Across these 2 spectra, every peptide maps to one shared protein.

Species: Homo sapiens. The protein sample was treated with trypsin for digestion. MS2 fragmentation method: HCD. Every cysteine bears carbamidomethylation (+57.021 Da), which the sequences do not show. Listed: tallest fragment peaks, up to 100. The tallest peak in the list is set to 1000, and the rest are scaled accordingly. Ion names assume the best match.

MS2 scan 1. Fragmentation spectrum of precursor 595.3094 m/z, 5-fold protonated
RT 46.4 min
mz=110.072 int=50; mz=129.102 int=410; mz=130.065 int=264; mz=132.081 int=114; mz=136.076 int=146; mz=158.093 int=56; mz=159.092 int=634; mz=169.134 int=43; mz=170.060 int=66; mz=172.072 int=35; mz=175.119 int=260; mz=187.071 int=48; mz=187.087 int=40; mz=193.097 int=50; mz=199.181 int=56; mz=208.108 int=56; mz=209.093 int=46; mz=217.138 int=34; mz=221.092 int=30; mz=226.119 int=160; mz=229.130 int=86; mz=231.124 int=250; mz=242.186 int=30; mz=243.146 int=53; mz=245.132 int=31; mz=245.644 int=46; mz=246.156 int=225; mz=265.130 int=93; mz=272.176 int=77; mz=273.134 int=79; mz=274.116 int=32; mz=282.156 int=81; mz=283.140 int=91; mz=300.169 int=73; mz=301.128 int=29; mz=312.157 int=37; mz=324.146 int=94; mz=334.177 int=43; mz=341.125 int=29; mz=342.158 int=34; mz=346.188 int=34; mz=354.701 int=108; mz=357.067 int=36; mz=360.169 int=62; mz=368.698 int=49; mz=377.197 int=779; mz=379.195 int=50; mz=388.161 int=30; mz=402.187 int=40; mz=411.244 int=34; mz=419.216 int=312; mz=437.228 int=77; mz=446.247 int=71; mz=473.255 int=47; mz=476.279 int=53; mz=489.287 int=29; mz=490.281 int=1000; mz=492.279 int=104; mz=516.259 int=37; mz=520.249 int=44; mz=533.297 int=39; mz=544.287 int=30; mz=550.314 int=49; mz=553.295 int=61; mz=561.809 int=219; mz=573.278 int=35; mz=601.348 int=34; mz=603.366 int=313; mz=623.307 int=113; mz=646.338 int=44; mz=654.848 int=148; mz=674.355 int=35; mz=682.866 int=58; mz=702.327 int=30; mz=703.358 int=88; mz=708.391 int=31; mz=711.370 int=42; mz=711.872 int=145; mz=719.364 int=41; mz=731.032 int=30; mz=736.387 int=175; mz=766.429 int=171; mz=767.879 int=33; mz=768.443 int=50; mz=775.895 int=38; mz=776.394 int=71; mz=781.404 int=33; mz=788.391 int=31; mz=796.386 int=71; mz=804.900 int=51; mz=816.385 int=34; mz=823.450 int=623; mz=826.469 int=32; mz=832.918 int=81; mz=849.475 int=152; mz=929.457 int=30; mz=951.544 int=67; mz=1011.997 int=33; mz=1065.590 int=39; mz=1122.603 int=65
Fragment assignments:
490.281  y4
377.197  y3
159.092  W immonium
823.450  y7
603.366  y5
419.216  b4-H2O
175.119  y1
246.156  y2
561.809  y10 2+
736.387  b6
766.429  y6
849.475  b7
654.848  y11 2+
136.076  Y immonium
711.872  y12 2+
623.307  b5
324.146  int HW
283.140  b3-NH3
703.358  y12-NH3 2+
229.130  y2-NH3
282.156  b3-H2O
832.918  b14 2+
273.134  int NW-CO
272.176  a3
437.228  b4
300.169  b3
776.394  y13 2+
796.386  y14-NH3 2+
951.544  y8
1122.603  y10
360.169  y3-NH3
553.295  y10-NH3 2+
682.866  b11 2+
158.093  y1-NH3
476.279  y8 2+
243.146  int NK
804.900  y14 2+
193.097  int GY-CO
110.072  H immonium
550.314  int HWII
368.698  b6 2+
187.071  int GE
473.255  y4-NH3
245.644  y4 2+
646.338  y11-NH3 2+
334.177  int GYI
711.370  b12 2+
719.364  b6-NH3
1065.590  y9
533.297  y9 2+
775.895  b13 2+
312.157  b5 2+
516.259  int KNSW
172.072  b2
674.355  b11-NH3 2+
217.138  int LM-CO
767.879  y13-NH3 2+
274.116  int SW
708.391  a6
245.132  int LM
242.186  int IK
388.161  int NSW
221.092  int GY
301.128  int NW
489.287  b8 2+
Ranked matches:
#1 GNKHWIIKNSWGENWGNKGYILMAR | confident, 99%

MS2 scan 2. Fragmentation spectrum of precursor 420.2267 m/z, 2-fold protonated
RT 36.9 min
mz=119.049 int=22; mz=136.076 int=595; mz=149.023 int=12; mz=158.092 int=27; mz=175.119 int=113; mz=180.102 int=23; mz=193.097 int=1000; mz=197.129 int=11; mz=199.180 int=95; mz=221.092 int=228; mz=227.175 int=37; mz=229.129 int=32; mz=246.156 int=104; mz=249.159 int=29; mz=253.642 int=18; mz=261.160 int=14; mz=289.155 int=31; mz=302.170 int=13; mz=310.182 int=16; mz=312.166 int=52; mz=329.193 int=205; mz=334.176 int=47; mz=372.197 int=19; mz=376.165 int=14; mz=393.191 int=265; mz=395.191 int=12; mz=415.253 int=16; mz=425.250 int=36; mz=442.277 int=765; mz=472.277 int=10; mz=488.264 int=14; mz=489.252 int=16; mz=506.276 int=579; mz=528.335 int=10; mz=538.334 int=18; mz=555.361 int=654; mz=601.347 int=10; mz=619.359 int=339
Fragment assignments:
193.097  a2
442.277  y4-CH4SO
555.361  y5-CH4SO
136.076  Y immonium
506.276  y4
619.359  y5
393.191  y3
221.092  b2
329.193  y3-CH4SO
175.119  y1
246.156  y2
199.180  int IL-CO
334.176  b3
227.175  int IL
229.129  y2-NH3
158.092  y1-NH3
253.642  y4 2+
310.182  y5 2+
489.252  y4-NH3
376.165  y3-NH3
488.264  y4-H2O
Ranked matches:
#1 GYILM(ox)AR | confident, 99%

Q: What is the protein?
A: Cathepsin K (CTSK, P43235).

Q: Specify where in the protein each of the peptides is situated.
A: GNKHWIIKNSWGENWGNKGYILMAR (288-312), GYILMAR (306-312).

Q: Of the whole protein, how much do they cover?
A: That is 25 of 329 residues, so 8%.